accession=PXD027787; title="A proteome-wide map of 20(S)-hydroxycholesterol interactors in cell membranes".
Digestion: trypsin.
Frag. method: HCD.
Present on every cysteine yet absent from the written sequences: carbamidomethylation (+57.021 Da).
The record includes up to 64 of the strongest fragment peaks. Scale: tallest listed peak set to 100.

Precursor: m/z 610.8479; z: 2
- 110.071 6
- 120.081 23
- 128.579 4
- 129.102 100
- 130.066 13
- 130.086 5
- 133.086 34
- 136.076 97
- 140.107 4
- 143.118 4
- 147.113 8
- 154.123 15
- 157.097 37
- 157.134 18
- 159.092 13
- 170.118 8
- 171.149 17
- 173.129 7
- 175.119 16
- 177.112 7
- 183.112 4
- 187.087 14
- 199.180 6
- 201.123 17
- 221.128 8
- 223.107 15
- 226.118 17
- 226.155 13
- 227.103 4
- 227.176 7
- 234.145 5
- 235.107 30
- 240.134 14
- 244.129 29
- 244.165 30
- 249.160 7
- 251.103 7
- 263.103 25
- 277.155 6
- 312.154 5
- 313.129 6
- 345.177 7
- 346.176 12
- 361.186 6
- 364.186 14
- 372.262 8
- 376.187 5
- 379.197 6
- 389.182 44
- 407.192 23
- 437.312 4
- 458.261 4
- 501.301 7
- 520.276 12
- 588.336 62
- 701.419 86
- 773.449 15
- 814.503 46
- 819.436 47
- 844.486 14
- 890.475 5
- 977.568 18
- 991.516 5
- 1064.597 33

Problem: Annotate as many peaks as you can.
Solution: 147.113 y_1 +K, 244.165 y_2 +P, 372.262 y_3 +K, 501.301 y_4 +E, 588.336 y_5 +S, 701.419 y_6 +L, 814.503 y_7 +L, 977.568 y_8 +Y, 1064.597 y_9 +S, 157.097 b_1 +[Carbamyl]-L, 244.129 b_2 +S, 407.192 b_3 +Y, 520.276 b_4 +L, 130.086 y_1-NH3, 226.155 y_2-H2O, 226.118 b_2-H2O, 389.182 b_3-H2O, 129.102 a_1, 379.197 a_3, 173.129 LS-CO internal, 183.112 LS-H2O internal, 199.180 LL-CO internal, 201.123 LS internal, 223.107 SY-CO internal, 227.176 LL internal, 249.160 YL-CO internal, 251.103 SY internal, 277.155 YL internal, 345.177 SEK internal, 346.176 SYL-H2O internal, 364.186 SYL internal, 458.261 LSEK internal, 136.076 immonium Y

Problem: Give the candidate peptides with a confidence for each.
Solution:
1. [Carbamyl]-LSYLLSEKPK | high, 90%

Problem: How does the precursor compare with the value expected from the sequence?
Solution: Calc. m/z 610.8479, error 0.0 ppm.

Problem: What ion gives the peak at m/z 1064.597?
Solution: The ion y_9 gives the peak at m/z 1064.597; it corresponds to the last 9 residues (SYLLSEKPK), charge 1+.

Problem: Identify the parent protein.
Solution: FAST kinase domain-containing protein 4 (Tbrg4, Q91YM4), residues 105 to 114.